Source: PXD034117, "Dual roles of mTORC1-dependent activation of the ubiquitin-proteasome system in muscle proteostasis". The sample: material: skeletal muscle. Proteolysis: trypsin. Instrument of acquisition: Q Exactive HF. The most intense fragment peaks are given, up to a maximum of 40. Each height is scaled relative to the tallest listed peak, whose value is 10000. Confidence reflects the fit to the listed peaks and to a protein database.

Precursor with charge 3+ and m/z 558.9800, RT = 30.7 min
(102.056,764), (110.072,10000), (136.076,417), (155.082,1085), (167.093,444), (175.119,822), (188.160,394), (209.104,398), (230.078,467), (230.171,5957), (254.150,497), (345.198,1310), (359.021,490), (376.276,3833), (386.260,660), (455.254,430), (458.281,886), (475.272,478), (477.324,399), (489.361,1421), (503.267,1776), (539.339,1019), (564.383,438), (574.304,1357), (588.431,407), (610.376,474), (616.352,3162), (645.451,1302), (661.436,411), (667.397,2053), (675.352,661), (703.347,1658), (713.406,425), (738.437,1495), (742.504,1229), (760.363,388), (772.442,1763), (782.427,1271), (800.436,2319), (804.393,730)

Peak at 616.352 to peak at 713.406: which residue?
The spacing comes out at 97.054. That corresponds to proline (P), residue mass 97.053.

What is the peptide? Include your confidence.
1. (tmt)-DLTGPSHAGAYK(tmt) (99%)

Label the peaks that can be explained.
110.072 = Imm-H; 136.076 = Imm-Y; 155.082 = internal GP; 209.104 = internal HA; 230.171 = tag ion; 345.198 = b1; 376.276 = y1; 458.281 = b2; 539.339 = y2; 610.376 = y3; 616.352 = b4; 667.397 = y4; 713.406 = b5; 738.437 = y5; 772.442 = a6; 782.427 = b6-18; 800.436 = b6

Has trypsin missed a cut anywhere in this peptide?
Missed cleavages: none.

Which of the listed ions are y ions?
y1, y2, y3, y4 and y5.

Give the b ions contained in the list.
b1, b2, b4, b5 and b6.

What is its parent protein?
D-glutamate cyclase, mitochondrial (Dglucy, Q8BH86), residues 138 to 149.